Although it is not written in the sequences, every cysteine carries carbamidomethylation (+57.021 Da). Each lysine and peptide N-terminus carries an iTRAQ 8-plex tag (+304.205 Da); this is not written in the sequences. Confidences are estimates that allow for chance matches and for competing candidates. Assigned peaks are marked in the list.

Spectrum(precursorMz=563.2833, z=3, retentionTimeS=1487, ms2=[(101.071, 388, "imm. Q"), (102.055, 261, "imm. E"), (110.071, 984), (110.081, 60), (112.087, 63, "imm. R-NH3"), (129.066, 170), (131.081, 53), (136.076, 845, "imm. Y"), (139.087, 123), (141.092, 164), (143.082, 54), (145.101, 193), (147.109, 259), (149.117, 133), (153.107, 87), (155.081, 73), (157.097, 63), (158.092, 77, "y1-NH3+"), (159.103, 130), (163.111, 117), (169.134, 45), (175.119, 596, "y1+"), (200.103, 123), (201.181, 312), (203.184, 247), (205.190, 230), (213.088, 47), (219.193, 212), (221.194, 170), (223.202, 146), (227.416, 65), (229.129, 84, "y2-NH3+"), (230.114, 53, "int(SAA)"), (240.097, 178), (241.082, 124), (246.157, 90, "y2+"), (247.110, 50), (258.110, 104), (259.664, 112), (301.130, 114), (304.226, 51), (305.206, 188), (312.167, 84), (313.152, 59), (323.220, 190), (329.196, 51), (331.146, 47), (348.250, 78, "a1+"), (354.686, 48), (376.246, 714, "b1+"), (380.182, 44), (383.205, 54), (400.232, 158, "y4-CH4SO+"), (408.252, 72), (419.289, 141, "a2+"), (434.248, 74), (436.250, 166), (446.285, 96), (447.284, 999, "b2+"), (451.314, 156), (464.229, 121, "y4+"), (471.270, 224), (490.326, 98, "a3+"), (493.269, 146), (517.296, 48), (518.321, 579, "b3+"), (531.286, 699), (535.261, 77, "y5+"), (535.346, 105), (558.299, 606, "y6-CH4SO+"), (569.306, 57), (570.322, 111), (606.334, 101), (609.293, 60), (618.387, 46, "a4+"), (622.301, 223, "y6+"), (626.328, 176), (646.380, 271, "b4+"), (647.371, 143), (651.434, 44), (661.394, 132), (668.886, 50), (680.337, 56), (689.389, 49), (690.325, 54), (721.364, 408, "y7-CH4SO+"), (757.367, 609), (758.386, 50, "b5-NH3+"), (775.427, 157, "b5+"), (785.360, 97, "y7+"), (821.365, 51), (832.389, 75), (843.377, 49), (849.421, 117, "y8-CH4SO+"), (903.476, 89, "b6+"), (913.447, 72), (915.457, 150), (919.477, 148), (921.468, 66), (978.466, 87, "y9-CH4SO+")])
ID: AAAQEQYSAAM[Oxidation]AR, probability 99%
Modified residues: oxidation on M11
Chemical formula: C63[13C]7H114N21[15N]O24S
Theoretical neutral mass: 1686.8302 Da
Bonds covered: 11 of 12
Order not fixed by the main ion series: A10-M11

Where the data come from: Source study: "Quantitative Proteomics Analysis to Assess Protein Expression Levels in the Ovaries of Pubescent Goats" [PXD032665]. Sample from Capra hircus. Sample conditions: strain: Anhui white goat; material: ovary; itraq mix: prepubertal and pubertal ovaries. Proteolysis: trypsin. Data acquired on Q Exactive HF.